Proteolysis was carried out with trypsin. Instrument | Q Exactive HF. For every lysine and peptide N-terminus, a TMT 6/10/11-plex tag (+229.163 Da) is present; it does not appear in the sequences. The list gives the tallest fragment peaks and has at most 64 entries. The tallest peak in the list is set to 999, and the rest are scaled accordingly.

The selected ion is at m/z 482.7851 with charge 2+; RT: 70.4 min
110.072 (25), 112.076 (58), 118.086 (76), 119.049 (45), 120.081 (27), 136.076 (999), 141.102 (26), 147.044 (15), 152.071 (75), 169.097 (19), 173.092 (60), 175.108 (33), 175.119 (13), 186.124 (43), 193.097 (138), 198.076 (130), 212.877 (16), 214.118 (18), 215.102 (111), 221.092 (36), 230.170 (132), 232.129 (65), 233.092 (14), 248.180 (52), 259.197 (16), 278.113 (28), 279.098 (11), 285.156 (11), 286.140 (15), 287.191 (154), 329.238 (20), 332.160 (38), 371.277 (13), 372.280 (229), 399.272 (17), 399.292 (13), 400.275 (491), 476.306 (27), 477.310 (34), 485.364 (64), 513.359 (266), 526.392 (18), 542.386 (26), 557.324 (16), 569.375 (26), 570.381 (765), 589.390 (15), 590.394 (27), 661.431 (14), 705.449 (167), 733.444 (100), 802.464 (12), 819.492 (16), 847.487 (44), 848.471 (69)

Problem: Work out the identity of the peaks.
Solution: 118.086 (y1 +V), 232.129 (y2 +N), 287.191 (b1 +G), 400.275 (b2 +I), 513.359 (b3 +I), 570.381 (b4 +G), 733.444 (b5 +Y), 847.487 (b6 +N), 214.118 (y2-H2O), 215.102 (y2-NH3), 259.197 (a1), 372.280 (a2), 485.364 (a3), 542.386 (a4), 705.449 (a5), 819.492 (a6), 193.097 (int GY-CO), 221.092 (int GY), 278.113 (int YN), 136.076 (immonium Y), 230.170 (cleaved tag)

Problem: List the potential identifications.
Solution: GIIGYNV
Estimated probability: 98%